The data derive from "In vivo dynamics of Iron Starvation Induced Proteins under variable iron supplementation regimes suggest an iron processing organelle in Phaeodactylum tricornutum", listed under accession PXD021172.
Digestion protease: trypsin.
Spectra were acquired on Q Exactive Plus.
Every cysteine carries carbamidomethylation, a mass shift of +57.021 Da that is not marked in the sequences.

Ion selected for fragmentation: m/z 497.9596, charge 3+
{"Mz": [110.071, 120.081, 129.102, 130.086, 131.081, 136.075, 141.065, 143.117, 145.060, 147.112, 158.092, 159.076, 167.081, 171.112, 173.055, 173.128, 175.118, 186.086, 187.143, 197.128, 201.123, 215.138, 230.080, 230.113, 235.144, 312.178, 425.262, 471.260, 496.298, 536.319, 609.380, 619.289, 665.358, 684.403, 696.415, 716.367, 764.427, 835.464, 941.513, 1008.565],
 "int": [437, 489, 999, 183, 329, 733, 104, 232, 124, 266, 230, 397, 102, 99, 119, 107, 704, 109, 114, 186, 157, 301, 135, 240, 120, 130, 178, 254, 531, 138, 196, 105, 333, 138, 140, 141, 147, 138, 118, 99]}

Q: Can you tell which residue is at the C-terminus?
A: The residue is arginine (R).

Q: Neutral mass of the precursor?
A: That works out to 1490.857 Da: (m/z − 1.00728) × 3.

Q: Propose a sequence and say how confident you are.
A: ELLKPNTSIALHR - 99%

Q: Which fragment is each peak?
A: 110.07 is H immonium | 158.09 is y1-NH3 | 175.12 is y1 | 215.14 is a2 | 312.18 is y2 | 425.26 is y3 | 496.30 is y4 | 609.38 is y5 | 696.42 is y6 | 1008.57 is y9
Probably co-isolated: SAAVEVYVR (2+, m/z 497.27): 159.08 is b2 | 230.11 is b3 | 536.32 is y4 | 665.36 is y5 | 764.43 is y6 | 835.46 is y7